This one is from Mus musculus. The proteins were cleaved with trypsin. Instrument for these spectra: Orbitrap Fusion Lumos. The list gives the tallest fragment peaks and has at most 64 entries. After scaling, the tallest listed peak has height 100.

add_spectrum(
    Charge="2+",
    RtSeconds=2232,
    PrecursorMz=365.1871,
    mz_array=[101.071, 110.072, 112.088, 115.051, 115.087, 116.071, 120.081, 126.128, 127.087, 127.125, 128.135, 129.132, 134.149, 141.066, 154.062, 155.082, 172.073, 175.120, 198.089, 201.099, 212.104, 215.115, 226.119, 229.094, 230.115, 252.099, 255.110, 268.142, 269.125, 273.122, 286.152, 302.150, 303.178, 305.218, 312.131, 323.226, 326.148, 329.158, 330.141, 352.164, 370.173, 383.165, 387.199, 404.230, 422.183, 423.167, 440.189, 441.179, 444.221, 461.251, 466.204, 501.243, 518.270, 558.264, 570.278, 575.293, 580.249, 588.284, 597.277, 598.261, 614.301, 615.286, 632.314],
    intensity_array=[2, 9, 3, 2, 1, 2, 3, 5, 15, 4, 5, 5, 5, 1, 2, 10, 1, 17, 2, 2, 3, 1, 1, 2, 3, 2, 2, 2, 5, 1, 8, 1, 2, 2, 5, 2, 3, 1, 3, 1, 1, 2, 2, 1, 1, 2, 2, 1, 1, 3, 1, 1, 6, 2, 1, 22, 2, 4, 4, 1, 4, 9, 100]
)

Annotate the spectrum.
{"y(1)": 175.120, "y(2)": 303.178, "y(3)": 404.230, "y(4)": 461.251, "y(5)": 518.270, "y(6)": 575.293, "y(7)": 632.314, "b(2)": 155.082, "b(3)": 212.104, "b(4)": 269.125, "b(5)": 326.148, "y(2)-NH3": 286.152, "y(3)-NH3": 387.199, "y(4)-NH3": 444.221, "y(5)-NH3": 501.243, "y(6)-NH3": 558.264, "y(7)-H2O": 614.301, "y(7)-NH3": 615.286, "a(2)": 127.087, "internal GG": 115.051, "internal GGG": 172.073, "internal GGGG": 229.094, "internal TQ": 230.115, "internal GGGT": 273.122, "imm. Q": 101.071, "imm. R-NH3": 112.088}

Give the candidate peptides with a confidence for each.
PGGGGTQR (prob. 99%)

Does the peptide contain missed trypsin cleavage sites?
Missed sites: 0.

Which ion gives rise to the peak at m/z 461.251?
The ion y(4) gives the peak at m/z 461.251; it corresponds to the last 4 residues (GTQR), charge 1+.